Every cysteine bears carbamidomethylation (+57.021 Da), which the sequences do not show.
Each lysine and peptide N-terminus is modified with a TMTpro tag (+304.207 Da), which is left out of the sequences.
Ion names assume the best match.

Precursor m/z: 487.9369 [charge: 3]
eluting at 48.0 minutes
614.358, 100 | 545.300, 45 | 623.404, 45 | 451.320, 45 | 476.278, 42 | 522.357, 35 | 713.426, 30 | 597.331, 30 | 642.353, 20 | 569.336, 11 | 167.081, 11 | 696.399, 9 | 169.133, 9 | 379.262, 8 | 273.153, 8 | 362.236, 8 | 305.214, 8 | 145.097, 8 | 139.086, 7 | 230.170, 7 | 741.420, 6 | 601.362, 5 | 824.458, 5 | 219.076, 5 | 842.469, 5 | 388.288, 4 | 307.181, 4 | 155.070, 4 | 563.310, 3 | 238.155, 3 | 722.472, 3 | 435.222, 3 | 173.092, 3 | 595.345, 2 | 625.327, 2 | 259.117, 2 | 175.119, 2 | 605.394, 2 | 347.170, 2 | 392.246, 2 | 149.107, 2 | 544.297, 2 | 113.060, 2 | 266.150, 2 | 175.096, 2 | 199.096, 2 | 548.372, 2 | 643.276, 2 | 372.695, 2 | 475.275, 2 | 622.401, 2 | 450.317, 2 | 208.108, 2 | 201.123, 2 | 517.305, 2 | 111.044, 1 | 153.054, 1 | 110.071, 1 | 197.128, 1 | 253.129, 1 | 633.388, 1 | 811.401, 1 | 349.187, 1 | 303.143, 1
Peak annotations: y1 = 451.32 | y2 = 522.36 | y3 = 623.40 | y4 = 722.47 | b1 = 362.24 | b2 = 476.28 | b3 = 643.28 | y3-H2O = 605.39 | b3-H3PO4 = 545.30 | b4-H3PO4 = 642.35 | b5-H3PO4 = 741.42 | b6-H3PO4 = 842.47 | internal TA-CO = 145.10 | internal PV-CO = 169.13 | internal TA = 173.09 | internal PV = 197.13 | internal VT = 201.12 | tag ion = 305.21
Shortlist: {"GNS[Phospho]PVTAK": "99%"}
Formula: C48[13C]14H107N12[15N]4O21P | Monoisotopic mass: 1460.7885 Da | Share of listed intensity explained: 49% | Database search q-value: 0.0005 | Source protein: p21-activated protein kinase-interacting protein 1 (Pak1ip1, Q9DCE5) | Protein positions: 359-366 | Order taken from the database: none

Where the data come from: Taxonomy: Mus musculus. Sample details: material: chondrocytes; extract: phosphopeptide enriched (Fe-NTA); fraction: 12. Peptides were generated by digestion with trypsin. Mass spectrometer: Orbitrap Fusion Lumos.